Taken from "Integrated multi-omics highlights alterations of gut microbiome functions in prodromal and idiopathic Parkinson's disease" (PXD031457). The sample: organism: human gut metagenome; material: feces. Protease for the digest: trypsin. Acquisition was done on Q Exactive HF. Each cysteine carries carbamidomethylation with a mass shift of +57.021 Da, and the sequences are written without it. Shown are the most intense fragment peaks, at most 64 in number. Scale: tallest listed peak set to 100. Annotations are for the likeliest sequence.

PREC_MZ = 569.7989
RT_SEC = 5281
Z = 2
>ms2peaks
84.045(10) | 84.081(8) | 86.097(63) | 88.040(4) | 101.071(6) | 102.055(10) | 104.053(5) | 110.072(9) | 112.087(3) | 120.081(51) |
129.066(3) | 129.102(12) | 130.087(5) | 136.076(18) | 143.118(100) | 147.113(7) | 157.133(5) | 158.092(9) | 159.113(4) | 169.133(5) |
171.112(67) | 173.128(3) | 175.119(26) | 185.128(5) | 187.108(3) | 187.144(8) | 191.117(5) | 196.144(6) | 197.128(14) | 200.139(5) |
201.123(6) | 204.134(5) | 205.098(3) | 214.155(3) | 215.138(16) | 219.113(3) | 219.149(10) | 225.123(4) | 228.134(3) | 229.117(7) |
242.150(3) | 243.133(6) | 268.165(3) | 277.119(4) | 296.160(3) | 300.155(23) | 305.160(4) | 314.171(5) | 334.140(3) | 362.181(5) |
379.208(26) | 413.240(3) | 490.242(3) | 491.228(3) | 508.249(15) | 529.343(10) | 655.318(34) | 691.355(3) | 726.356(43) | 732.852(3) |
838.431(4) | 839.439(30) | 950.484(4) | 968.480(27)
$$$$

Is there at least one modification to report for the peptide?
No, nothing to report.

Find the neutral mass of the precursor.
That works out to 1137.583 Da: (m/z − 1.00728) × 2.

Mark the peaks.
175.119 is y1 +R, 379.208 is y3 +GF, 508.249 is y4 +E, 655.318 is y5 +F, 726.356 is y6 +A, 839.439 is y7 +L, 968.480 is y8 +E, 171.112 is b2 +AV, 300.155 is b3 +E, 413.240 is b4 +L, 158.092 is y1-17, 305.160 is y2-17, 362.181 is y3-17, 490.242 is y4-18, 491.228 is y4-17, 143.118 is a2, 157.133 is internal LA-28, 185.128 is internal LA, 191.117 is internal AF-28, 201.123 is internal VE-28, 205.098 is internal GF, 215.138 is internal EL-28, 219.113 is internal AF, 225.123 is internal EL-18, 229.117 is internal VE, 243.133 is internal EL, 277.119 is internal FE, 296.160 is internal ELA-18, 314.171 is internal ELA, 334.140 is internal FEG, 84.045 is imm(E-18), 86.097 is imm(L/I), 102.055 is imm(E), 112.087 is imm(R-17), 120.081 is imm(F)

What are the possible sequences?
AVELAFEGFR [99%]